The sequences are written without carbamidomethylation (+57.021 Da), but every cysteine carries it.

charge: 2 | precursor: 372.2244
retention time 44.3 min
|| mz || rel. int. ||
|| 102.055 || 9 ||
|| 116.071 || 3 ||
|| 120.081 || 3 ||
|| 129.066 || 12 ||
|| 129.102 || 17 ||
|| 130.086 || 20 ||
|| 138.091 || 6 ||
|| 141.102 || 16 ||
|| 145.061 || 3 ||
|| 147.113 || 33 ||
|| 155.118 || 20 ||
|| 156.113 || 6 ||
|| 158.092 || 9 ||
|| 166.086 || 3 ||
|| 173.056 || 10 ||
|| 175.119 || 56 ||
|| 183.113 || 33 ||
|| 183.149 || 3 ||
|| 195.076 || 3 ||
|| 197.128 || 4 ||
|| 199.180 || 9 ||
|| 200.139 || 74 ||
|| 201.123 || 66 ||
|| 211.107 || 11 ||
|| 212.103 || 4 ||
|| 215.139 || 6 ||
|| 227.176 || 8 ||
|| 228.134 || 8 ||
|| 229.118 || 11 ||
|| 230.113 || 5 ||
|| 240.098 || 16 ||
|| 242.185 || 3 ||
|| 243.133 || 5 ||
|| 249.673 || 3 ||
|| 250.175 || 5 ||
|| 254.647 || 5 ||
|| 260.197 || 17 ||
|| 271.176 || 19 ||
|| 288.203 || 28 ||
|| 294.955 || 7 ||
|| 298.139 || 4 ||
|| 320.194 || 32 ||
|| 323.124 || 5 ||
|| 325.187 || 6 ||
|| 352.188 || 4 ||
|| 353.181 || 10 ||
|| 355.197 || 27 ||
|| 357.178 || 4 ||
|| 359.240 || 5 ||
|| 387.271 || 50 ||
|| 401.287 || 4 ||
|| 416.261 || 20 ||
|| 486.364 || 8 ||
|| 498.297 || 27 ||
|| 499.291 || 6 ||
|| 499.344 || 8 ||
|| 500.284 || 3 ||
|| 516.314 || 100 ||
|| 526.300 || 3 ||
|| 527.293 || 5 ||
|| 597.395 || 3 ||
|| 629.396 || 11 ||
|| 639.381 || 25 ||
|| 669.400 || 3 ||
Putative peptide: NLPSGKK (prob. 0.80)
Neutral mass: 742.434 Da
Fragment assignments:
516.314,y5
200.139,a2
147.113,y1
355.197,internal LPSG
130.086,y1-NH3
129.102,y1-H2O
211.107,b2-NH3
629.396,y6
228.134,b2
499.291,y5-NH3
325.187,b3

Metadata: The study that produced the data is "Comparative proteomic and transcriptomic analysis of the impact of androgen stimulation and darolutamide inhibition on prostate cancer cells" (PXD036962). Biological source: Homo sapiens. Recorded for this sample: strain: VCaP; material: prostate cancer cell line. Protease used: trypsin. Data were collected with HCD fragmentation on Q Exactive Plus.